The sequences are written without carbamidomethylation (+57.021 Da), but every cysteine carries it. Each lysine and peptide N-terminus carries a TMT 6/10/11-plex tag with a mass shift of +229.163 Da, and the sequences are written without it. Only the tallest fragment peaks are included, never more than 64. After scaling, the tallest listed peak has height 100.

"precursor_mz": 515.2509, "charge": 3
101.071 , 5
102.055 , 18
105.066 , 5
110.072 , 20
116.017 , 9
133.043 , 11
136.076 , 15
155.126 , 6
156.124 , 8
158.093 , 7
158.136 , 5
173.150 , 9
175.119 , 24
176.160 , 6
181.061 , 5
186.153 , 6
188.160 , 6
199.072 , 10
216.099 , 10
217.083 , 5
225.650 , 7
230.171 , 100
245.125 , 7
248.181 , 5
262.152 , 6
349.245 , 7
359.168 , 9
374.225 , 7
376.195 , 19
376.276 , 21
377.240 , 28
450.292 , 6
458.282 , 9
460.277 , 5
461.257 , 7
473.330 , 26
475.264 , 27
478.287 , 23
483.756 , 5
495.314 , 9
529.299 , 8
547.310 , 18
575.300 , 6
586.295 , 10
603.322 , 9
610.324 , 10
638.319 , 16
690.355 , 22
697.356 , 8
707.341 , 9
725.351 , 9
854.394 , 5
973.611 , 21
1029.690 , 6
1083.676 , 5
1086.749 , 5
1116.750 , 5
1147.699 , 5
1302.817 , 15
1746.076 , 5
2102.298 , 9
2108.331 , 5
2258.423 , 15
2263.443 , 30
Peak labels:
* 101.071 = imm(Q)
* 102.055 = imm(E)
* 133.043 = imm(C(cam))
* 158.093 = y1-NH3
* 175.119 = y1
* 230.171 = intact tag
* 245.125 = y2-NH3
* 262.152 = y2
* 349.245 = a1
* 359.168 = y3-NH3
* 376.195 = y3
* 377.240 = b1
* 450.292 = a2
* 460.277 = b2-H2O
* 475.264 = y4
* 478.287 = b2
* 586.295 = y5-NH3
* 603.322 = y5
* 610.324 = a3
* 638.319 = b3
* 690.355 = y6
* 697.356 = a4
* 707.341 = b4-H2O
* 725.351 = b4
* 854.394 = b5
Peptide matches:
  FTCSESQVNSR	0.99
Mass error: +0.6 ppm
Protein: Cation-independent mannose-6-phosphate receptor (IGF2R, P11717)
Position in protein: 1474-1484
Precursor neutral mass: 1542.731 Da
Order not fixed by the main ion series: none

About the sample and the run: This one is from Homo sapiens. The sample: strain: iPSC line with NKX2-1 GFP and SFTPC tdTomato reporters; material: iPSC-derived alveolar epithelial type 2 cells; genotype: doxycycline-inducible KRAS G12D in AAVS1; extract: whole proteome; tmt mix: doxycycline vs vehicle. The protein sample was treated with trypsin for digestion. Instrument used: Q Exactive HF-X. Note that fragments of known charge are reported as if singly charged.